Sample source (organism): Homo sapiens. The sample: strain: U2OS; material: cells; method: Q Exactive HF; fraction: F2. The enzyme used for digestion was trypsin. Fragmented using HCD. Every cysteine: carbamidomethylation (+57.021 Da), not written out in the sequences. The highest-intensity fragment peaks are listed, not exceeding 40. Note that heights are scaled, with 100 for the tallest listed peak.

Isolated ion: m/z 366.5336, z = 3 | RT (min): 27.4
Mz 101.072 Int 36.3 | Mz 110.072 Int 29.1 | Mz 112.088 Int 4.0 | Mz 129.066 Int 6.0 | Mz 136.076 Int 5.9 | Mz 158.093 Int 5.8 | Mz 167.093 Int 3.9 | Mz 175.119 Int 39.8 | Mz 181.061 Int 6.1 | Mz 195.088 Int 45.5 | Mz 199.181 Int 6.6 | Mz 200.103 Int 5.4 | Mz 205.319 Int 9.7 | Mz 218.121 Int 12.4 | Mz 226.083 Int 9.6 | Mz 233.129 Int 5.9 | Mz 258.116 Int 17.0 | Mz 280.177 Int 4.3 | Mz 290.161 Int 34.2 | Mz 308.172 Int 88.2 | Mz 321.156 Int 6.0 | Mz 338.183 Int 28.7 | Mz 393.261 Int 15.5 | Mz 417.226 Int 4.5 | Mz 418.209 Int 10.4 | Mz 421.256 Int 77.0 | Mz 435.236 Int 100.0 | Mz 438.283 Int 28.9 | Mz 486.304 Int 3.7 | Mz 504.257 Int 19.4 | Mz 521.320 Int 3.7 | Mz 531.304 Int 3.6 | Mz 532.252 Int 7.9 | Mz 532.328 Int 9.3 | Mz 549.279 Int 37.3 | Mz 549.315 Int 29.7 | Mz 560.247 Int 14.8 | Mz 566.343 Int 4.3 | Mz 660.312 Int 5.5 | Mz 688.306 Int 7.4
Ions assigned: {"imm. Q": 101.072, "imm. H": 110.072, "imm. R-NH3": 112.088, "imm. Y": 136.076, "y1-NH3": 158.093, "a2": 167.093, "y1": 175.119, "b2": 195.088, "y3++": 218.121, "a3": 280.177, "b3-H2O": 290.161, "b3": 308.172, "y2-NH3": 321.156, "y2": 338.183, "a4": 393.261, "y3-H2O": 417.226, "y3-NH3": 418.209, "b4": 421.256, "y3": 435.236, "a5": 521.320, "b5-H2O": 531.304, "y4-NH3": 532.252, "y4": 549.279, "b5": 549.315, "y5-NH3": 660.312}
Best hit: HGLLQNPYR
Reliability: 99%
Theoretical neutral mass: 1096.5778 Da | Mass error: +1.1 ppm | Precursor neutral mass: 1096.579 Da